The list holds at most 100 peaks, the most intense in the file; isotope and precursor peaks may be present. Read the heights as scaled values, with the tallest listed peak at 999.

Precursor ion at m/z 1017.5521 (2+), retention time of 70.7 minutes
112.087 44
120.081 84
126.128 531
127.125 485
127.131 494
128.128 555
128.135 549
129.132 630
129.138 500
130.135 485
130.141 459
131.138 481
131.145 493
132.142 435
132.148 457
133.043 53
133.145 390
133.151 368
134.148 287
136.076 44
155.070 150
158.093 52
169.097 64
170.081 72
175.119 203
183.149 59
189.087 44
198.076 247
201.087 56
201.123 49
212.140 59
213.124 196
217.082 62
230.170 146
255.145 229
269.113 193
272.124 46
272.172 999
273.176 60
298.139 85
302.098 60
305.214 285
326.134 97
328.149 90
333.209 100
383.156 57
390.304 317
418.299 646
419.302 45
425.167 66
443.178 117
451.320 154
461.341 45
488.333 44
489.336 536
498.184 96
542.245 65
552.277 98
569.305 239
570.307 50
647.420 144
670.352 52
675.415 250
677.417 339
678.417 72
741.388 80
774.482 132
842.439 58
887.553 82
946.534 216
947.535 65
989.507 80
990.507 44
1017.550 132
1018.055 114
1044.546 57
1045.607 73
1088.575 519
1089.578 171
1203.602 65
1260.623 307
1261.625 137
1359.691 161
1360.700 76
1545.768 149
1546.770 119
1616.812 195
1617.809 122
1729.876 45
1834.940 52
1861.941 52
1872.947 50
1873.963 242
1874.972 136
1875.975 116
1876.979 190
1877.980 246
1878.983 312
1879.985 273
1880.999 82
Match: [TMTpro]-LAWVGDVFTATPAEPR
Probability: 0.99
Theoretical neutral mass: 2033.0907 Da
Species: Homo sapiens
Interpreted peaks: immonium R-NH3 112.087, immonium F 120.081, reporter 126.128, reporter 127.125, reporter 127.131, reporter 128.128, reporter 128.135, reporter 129.132, reporter 129.138, reporter 130.135, reporter 130.141, reporter 131.138, reporter 131.145, reporter 132.142, reporter 132.148, reporter 133.145, reporter 133.151, reporter 134.148, y1-NH3 158.093, int. PA 169.097, y1 175.119, int. AE 201.087, y2-NH3 255.145, int. VGD 272.124, y2 272.172, y2 13C 273.176, int. PAE 298.139, tag ion 305.214, a1 390.304, b1 418.299, b1 13C 419.302, a2 461.341, b2 489.336, y5-NH3 552.277, y5 569.305, y5 13C 570.307, a3 647.420, y6 670.352, b3 675.415, y7 741.388, b4 774.482, y8 842.439, b6 946.534, b6 13C 947.535, y9 989.507, y9 13C 990.507, precursor²⁺ 1017.550, precursor²⁺ 13C 1018.055, b7 1045.607, y10 1088.575, y10 13C 1089.578, y11 1203.602, y12 1260.623, y12 13C 1261.625, y13 1359.691, y13 13C 1360.700, y14 1545.768, y14 13C 1546.770, y15 1616.812, y15 13C 1617.809

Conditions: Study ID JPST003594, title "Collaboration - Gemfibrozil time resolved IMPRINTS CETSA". This sample is of Homo sapiens origin. Sample conditions: strain: PC3; fraction: 17. The protease here was trypsin. Instrument and fragmentation method: Q Exactive, HCD.